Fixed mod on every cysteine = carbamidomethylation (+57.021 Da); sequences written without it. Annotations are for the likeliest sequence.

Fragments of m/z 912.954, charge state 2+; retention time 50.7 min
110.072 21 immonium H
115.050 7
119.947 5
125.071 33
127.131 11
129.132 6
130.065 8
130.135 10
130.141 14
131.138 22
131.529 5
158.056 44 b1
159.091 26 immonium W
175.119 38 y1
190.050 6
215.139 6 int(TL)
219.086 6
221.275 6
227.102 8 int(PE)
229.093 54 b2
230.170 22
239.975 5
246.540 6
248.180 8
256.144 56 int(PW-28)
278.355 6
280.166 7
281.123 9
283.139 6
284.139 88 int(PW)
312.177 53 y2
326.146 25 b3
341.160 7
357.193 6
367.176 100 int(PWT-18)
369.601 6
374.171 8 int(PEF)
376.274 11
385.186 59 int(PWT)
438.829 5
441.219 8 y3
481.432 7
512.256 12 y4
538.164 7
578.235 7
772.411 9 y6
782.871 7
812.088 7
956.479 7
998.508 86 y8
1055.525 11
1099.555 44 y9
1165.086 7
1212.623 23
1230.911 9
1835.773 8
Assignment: [Carbamyl]-NAPWTLTPEFLAEHR (almost certain)
Modifications: carbamylation on the N-terminus
Molecular formula: C83H121N23O24
Monoisotopic mass: 1823.8955 Da
Matched intensity: 68%
Bonds covered: 10 of 14
From protein: Choline-phosphate cytidylyltransferase A (PCYT1A, P49585)
Stretches of unproven order: W4-L6, P8-E9, F10-L11

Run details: Sample source (organism): Homo sapiens. Experimental condition: strain: U1810; material: lung cancer cell line cells; time: 32 h after transfection; method: TMT-10plex, HiRIEF, Q Exactive. Enzymatic digestion was performed using trypsin. Fragmentation: HCD.